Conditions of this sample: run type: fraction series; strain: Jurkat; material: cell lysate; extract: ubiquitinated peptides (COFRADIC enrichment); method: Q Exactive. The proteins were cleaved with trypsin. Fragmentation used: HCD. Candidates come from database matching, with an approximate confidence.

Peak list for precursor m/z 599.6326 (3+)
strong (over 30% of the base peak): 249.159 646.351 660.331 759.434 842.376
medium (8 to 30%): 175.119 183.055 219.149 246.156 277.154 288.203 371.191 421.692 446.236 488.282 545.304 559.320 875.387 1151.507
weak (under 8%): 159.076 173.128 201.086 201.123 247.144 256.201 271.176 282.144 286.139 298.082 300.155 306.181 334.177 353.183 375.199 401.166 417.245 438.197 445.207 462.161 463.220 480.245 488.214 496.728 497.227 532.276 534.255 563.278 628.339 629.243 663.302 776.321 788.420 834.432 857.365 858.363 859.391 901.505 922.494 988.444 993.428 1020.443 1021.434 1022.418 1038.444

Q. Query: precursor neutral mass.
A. With 1.00728 as the proton mass, (m/z − 1.00728) × 3 = 1795.876 Da.

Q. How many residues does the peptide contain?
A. Residues: 16.

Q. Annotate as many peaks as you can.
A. y1 175.119, y2 288.203, y3 417.245, y4 488.282, y5 559.320, y6 646.351, y7 759.434, y8 922.494, b4 532.276, b8 875.387, b8++ 438.197, b9 1038.444, y2-NH3 271.176, y6-H2O 628.339, b8-NH3 858.363, b9-H2O 1020.443, int(SA) 159.076, int(IS-CO) 173.128, int(AE) 201.086, int(IS) 201.123, int(YI-CO) 249.159, int(YI) 277.154, int(GYI) 334.177

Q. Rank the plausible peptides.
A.
- (ac)-VFDKDGNGYISAAELR (prob. 0.98)

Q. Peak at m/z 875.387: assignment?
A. The ion at m/z 875.387 is b8, corresponding to the first 8 residues (VFDKDGNG), charge 1+.

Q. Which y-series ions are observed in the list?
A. y1, y2, y3, y4, y5, y6, y7 and y8.

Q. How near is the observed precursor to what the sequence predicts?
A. The error is +1.1 ppm, given a calculated m/z of 599.6320.